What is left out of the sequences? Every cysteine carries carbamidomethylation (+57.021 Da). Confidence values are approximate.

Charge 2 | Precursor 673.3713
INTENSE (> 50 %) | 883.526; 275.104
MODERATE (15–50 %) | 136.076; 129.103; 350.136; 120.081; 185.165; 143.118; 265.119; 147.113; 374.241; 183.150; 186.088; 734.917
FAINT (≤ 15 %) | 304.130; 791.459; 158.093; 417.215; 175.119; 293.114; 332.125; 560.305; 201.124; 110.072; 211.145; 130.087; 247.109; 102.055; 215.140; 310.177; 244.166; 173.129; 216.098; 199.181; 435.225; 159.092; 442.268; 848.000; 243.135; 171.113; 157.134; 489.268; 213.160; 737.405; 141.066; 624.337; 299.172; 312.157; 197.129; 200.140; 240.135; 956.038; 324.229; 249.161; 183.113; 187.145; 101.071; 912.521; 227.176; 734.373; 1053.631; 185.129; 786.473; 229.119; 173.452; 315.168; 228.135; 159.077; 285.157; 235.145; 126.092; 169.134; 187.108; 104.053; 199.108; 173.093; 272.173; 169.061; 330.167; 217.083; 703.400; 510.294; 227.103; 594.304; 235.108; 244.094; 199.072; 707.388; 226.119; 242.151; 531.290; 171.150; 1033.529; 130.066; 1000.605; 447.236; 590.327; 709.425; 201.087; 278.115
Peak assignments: 102.055: a1, 129.103: y1-H2O, 130.087: y1-NH3, 136.076: imm. Y, 147.113: y1, 228.135: internal GGI, 244.094: internal ADG, 265.119: a2, 275.104: b2-H2O, 293.114: b2, 324.229: internal IPI, 332.125: b3-H2O, 350.136: b3, 374.241: y4, 442.268: y9^2, 489.268: y5, 510.294: internal PIIAD, 560.305: y6, 786.473: y8, 883.526: y9, 1053.631: y11
Proposed sequence: EYGIPIIADGGIK
Probability correct: 99%
Mods: none
Formula: C62H100N14O19
Backbone bonds with an ion: 8 of 12
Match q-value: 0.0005

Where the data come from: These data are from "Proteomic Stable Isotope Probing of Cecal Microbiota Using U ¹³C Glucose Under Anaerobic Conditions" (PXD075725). Proteolysis was carried out with trypsin. Mass spectrometer Orbitrap Fusion Lumos, fragmentation HCD.